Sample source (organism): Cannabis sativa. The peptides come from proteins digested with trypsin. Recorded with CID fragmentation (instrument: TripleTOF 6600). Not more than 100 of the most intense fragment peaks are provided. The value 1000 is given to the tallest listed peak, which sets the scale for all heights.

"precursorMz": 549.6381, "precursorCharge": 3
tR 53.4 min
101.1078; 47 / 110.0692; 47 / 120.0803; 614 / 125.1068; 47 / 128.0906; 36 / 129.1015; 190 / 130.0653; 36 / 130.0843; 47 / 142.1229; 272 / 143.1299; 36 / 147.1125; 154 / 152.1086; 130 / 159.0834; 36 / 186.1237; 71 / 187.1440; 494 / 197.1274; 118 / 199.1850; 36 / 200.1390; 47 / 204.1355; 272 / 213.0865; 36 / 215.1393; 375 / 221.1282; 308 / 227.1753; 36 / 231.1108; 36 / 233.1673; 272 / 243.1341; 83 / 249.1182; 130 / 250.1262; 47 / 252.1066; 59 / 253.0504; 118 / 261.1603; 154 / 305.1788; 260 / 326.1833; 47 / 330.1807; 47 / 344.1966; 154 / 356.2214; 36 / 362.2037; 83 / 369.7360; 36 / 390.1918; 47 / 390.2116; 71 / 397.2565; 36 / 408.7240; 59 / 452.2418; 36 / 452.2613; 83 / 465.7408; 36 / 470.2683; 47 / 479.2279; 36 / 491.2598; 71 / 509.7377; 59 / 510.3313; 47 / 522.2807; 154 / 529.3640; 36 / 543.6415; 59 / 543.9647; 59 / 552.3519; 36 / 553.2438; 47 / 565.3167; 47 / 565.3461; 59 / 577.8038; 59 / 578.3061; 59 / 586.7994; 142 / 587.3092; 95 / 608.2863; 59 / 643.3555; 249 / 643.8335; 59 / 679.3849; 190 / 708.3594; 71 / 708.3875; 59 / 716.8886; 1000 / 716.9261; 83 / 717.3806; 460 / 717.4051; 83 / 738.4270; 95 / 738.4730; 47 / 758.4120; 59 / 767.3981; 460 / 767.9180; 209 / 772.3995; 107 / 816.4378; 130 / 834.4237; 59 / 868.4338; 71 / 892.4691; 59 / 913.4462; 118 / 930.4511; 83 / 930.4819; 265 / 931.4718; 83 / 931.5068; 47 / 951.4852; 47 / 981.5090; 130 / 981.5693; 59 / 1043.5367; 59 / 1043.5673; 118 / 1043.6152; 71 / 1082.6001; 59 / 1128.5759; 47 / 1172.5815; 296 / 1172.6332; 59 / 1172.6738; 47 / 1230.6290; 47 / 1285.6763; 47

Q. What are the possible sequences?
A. LTFLELNHNLFTGK (prob. 99%)

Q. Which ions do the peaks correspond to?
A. 147.1125 is y(1), 204.1355 is y(2), 305.1788 is y(3), 452.2418 is y(4), 679.3849 is y(6), 816.4378 is y(7), 408.7240 is y(7)++, 930.4819 is y(8), 465.7408 is y(8)++, 1043.5673 is y(9), 522.2807 is y(9)++, 586.7994 is y(10)++, 1285.6763 is y(11), 643.3555 is y(11)++, 716.8886 is y(12)++, 767.3981 is y(13)++, 215.1393 is b(2), 362.2037 is b(3), 717.4051 is b(6), 129.1015 is y(1)-H2O, 130.0843 is y(1)-NH3, 186.1237 is y(2)-H2O, 913.4462 is y(8)-NH3, 577.8038 is y(10)-H2O++, 708.3594 is y(12)-NH3++, 758.4120 is y(13)-H2O++, 197.1274 is b(2)-H2O, 344.1966 is b(3)-H2O, 951.4852 is b(8)-NH3, 187.1440 is a(2), 543.6415 is precursor-H2O+++, 543.9647 is precursor-NH3+++, 243.1341 is internal-LE, 252.1066 is internal-NH, 261.1603 is internal-FL, 101.1078 is imm. K, 110.0692 is imm. H, 120.0803 is imm. F, 578.3061 is y(10)-H2O++ iso1